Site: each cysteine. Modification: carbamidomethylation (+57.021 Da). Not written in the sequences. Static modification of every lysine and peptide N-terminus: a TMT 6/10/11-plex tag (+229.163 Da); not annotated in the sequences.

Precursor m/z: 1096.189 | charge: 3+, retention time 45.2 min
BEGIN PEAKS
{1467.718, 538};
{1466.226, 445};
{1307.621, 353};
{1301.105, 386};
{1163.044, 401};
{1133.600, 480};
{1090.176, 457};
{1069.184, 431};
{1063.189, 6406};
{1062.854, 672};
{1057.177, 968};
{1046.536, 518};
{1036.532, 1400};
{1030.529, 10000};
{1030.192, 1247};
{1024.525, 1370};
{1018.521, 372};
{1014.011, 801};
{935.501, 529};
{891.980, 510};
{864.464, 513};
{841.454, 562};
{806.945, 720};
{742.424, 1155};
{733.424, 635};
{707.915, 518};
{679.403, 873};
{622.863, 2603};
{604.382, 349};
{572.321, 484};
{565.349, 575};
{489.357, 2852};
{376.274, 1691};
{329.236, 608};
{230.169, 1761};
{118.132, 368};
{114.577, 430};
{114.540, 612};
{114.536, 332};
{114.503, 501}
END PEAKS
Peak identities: 376.27 is y1, 489.36 is y2, 604.38 is y3, 733.42 is y4, 864.46 is y5, 935.50 is y6, 1307.62 is y9, 329.24 is b1, 572.32 is b3, 565.35 is b6^2, 622.86 is b7^2, 679.40 is b8^2, 707.92 is b9^2, 1046.54 is y7-NH3, 742.42 is b10-H3PO4^2, 806.95 is b11-H3PO4^2, 1063.19 is p-H3PO4^3, 1090.18 is p-NH3^3, 230.17 is cleaved tag
Possible identities:
* VNELSKDIGS[Phospho]ES[Phospho]TEDQAMEDIK at M+1 0.55
* VNELSKDIGS[Phospho]EST[Phospho]EDQAMEDIK at M+1 0.40
Same sequence; the site is what is uncertain.
Protein: Alpha-S1-casein (CSN1S1, P02662); Position in protein: 52-73; Organism: Bos taurus

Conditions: Sample origin: Clostridium acetobutylicum. Cells ground in liquid nitrogen, lysed in urea, trypsin digested, TMT labelled, high-pH reverse-phase fractionation, IMAC phosphopeptide enrichment, LC-MS/MS on Q Exactive. The sample: medium: P2 fermentation medium. Peptides were produced with trypsin as the protease. Tandem mass spectra were obtained on Q Exactive by means of HCD fragmentation.